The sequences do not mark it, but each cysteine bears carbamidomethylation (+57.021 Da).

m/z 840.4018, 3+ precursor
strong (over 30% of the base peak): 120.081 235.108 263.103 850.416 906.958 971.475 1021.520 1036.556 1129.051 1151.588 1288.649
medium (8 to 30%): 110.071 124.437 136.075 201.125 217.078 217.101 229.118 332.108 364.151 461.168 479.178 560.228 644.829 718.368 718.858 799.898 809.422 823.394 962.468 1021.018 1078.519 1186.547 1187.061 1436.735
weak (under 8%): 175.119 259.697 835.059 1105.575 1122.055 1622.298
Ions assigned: 110.071 (H immonium); 120.081 (F immonium); 136.075 (Y immonium); 175.119 (y1); 201.125 (VE-CO internal); 229.118 (VE internal); 235.108 (a2); 263.103 (b2); 332.108 (DTD internal); 364.151 (b3); 461.168 (b4-H2O); 479.178 (b4); 560.228 (b5-H2O); 644.829 (y11 2+); 718.368 (y12 2+); 799.898 (y13 2+); 809.422 (y6); 850.416 (y14 2+); 906.958 (y15 2+); 962.468 (y16-H2O 2+); 971.475 (y16 2+); 1021.018 (y17 2+); 1036.556 (y9); 1078.519 (y18 2+); 1129.051 (y19 2+); 1151.588 (y10); 1186.547 (y20 2+); 1288.649 (y11)
Match: FDTDVELTYFHN[Deamidated]GGILNYMIR - almost certain, 99%
Mods: deamidation on N12
Molecular formula: C115H167N27O35S
Monoisotopic mass: 2518.1839 Da
Explained intensity: 82%
Protein match: Cytoplasmic aconitate hydratase (Aco1, P28271)
Neutral mass: 2518.184 Da

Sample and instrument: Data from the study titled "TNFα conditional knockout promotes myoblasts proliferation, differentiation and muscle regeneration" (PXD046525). Organism(s): Mus musculus. Experimental condition: material: primary myoblasts; genotype: floxed control (Tnf flox); time: 2 days differentiation; extract: cytoplasmic protein fraction. The proteins had been digested by trypsin. Mass spectrometer Orbitrap Exploris 480, fragmentation HCD.